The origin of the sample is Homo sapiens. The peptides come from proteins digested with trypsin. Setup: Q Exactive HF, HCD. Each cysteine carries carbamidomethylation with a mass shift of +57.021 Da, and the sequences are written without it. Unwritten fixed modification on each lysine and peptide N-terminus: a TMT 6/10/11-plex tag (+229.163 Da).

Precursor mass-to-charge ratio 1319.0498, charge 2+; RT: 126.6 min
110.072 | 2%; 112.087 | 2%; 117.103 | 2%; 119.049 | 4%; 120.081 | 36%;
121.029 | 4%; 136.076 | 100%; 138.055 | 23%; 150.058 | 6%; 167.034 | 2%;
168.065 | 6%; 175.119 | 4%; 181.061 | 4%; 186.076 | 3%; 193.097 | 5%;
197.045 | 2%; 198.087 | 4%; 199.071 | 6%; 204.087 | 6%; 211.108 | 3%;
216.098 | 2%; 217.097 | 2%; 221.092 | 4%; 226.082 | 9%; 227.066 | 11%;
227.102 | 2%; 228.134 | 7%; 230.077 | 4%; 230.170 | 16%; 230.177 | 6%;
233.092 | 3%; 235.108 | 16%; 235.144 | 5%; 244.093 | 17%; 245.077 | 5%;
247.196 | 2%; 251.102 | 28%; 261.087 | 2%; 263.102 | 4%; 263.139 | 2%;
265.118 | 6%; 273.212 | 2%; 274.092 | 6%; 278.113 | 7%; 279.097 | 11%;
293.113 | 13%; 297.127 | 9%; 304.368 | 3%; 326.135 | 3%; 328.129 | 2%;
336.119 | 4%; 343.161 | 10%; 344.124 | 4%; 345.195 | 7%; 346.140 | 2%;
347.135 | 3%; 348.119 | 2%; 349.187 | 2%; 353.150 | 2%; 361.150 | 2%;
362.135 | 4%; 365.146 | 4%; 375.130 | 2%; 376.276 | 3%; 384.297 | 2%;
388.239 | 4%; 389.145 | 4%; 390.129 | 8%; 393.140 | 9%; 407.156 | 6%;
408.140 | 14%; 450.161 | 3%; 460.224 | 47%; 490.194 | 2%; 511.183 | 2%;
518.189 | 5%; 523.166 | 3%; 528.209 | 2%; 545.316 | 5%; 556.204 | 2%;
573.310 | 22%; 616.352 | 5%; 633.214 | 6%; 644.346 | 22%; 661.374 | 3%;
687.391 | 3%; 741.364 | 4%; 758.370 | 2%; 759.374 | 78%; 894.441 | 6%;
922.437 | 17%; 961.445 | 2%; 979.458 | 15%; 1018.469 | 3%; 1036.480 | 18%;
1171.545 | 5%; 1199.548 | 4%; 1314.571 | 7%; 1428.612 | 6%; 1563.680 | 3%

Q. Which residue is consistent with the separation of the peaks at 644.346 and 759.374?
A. Subtraction gives 115.028, which matches the residue mass of aspartate (D) (115.027).

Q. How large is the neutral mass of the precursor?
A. It is 2636.085 Da, since (m/z − 1.00728) × 2 gives that value.

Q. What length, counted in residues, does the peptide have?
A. 21 residues long.

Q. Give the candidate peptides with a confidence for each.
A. DDLADYGGYDGGYVQDYEDFM
Certainty: 99%

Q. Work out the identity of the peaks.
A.
m/z 136.08: immonium Y
m/z 759.37: b5
m/z 460.22: b2
m/z 120.08: immonium F
m/z 251.10: internal-DY-CO
m/z 573.31: b3
m/z 644.35: b4
m/z 1036.48: b8
m/z 922.44: b6
m/z 244.09: internal-QD
m/z 230.17: whole tag
m/z 235.11: internal-DF-CO
m/z 979.46: b7
m/z 408.14: internal-DYE
m/z 293.11: internal-YE
m/z 279.10: internal-DY
m/z 227.07: internal-ED-H2O
m/z 343.16: internal-VQD
m/z 393.14: internal-DYGG
m/z 297.13: y2
m/z 390.13: internal-DYE-H2O
m/z 345.20: b1
m/z 228.13: internal-VQ
m/z 1314.57: b10
m/z 278.11: internal-YGG
m/z 894.44: a6
m/z 1428.61: b12
m/z 265.12: internal-YE-CO
m/z 407.16: internal-QDY
m/z 150.06: y1
m/z 193.10: internal-YG-CO
m/z 616.35: a4
m/z 245.08: internal-ED
m/z 545.32: a3
m/z 1171.55: a9
m/z 235.14: internal-YV-CO
m/z 263.10: internal-DF
m/z 230.08: internal-DGG
m/z 336.12: internal-DYG
m/z 221.09: internal-YG
m/z 741.36: b5-H2O
m/z 1199.55: b9
m/z 523.17: internal-DYED
m/z 1018.47: b8-H2O
m/z 961.45: b7-H2O
m/z 216.10: internal-QD-CO
m/z 263.14: internal-YV

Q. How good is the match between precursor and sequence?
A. Theoretical m/z = 1319.0443, thus error = +4.2 ppm.

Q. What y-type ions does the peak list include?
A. y1 and y2.

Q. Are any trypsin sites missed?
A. Missed cleavages: none.